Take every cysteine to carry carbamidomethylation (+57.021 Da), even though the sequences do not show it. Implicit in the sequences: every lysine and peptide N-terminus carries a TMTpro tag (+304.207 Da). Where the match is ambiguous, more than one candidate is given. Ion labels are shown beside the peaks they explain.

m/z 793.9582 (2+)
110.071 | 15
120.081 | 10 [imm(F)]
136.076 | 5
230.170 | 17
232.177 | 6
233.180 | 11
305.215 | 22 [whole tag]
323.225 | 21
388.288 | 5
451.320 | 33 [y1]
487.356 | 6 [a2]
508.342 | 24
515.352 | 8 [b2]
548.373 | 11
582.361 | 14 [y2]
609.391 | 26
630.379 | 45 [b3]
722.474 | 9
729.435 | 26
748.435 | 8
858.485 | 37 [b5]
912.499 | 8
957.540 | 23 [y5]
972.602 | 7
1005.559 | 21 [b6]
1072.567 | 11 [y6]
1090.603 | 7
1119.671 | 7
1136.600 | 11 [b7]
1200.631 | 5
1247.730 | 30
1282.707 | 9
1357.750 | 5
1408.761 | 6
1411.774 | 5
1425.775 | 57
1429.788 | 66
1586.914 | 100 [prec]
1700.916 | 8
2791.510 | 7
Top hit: PLDVEFMK
Posterior probability: 99%
Next best: -
Formula: C61[13C]14H121N11[15N]4O19S | Theoretical neutral mass: 1585.9035 Da | Precursor error: -1.0 ppm | From protein: Septin-4 (Septin4, A0A096MJN4) | Position in protein: 250-257 | Protein's organism: Rattus norvegicus | Observed mass: 1585.902 Da | Residues the ladder does not order: P1-L2, V4-E5

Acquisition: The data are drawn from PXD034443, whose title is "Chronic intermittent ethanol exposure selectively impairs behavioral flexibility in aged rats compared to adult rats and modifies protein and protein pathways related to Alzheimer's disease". The sample derives from Rattus norvegicus. Recorded for this sample: material: hippocampus; time: aged (70 weeks old at start); tmt mix: ethanol gavage and water gavage rats; fraction: 6. Proteins were proteolysed with trypsin. Run on Q Exactive HF.